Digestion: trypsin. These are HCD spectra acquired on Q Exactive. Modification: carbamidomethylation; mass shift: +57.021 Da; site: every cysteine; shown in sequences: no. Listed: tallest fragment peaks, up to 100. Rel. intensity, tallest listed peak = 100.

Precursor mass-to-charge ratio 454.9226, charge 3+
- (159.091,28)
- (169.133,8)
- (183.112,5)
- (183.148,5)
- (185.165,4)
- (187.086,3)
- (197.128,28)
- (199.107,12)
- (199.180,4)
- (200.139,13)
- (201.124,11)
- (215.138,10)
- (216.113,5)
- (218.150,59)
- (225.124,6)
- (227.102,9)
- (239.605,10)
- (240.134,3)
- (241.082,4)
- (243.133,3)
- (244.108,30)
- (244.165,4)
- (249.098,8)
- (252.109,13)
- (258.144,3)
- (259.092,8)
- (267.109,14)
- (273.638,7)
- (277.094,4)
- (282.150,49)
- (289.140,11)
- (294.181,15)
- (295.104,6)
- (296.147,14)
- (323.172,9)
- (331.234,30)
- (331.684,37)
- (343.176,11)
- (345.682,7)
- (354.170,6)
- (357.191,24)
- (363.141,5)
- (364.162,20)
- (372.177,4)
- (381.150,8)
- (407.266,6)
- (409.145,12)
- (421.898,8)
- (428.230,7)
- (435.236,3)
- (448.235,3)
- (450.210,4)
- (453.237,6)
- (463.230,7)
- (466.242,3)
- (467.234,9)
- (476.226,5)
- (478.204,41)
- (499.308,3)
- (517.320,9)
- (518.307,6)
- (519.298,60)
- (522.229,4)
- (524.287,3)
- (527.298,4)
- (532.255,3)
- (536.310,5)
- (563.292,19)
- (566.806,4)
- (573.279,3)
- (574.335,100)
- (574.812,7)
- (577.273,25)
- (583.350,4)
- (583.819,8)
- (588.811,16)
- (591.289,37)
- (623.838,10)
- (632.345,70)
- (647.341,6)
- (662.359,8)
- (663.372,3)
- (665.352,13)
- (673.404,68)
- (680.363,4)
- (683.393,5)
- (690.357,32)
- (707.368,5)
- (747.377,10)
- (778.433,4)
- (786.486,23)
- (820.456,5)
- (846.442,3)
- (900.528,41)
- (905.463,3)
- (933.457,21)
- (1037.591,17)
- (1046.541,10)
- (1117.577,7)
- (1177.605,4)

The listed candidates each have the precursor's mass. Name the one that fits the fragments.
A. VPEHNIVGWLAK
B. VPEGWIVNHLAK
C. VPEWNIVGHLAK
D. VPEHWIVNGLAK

Choose A, VPEHNIVGWLAK. For the b and y ions, the match counts are 17 for A, 7 for B, 7 for C and 9 for D.

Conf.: confident
Peak annotations:
159.09 imm(W)
169.13 a2
197.13 b2
199.11 PE-CO internal
200.14 y2-H2O
201.12 y2-NH3
216.11 GW-CO internal
218.15 y2
227.10 PE internal
244.11 GW internal
249.10 EH-H2O internal
252.11 HN internal
267.11 EH internal
289.14 b5(2+)
331.23 y3
343.18 VGW internal
345.68 b6(2+)
357.19 GWL internal
363.14 EHN-H2O internal
364.16 PEH internal
381.15 EHN internal
421.90 y11(3+)
428.23 GWLA internal
435.24 a4
463.23 b4
478.20 PEHN internal
519.30 y9(2+)
574.34 y5
574.81 y10-H2O(2+)
577.27 b5
583.82 y10(2+)
591.29 PEHNI internal
623.84 y11-NH3(2+)
632.35 y11(2+)
662.36 a6
673.40 y6
690.36 b6
786.49 y7
846.44 b8
900.53 y8
1037.59 y9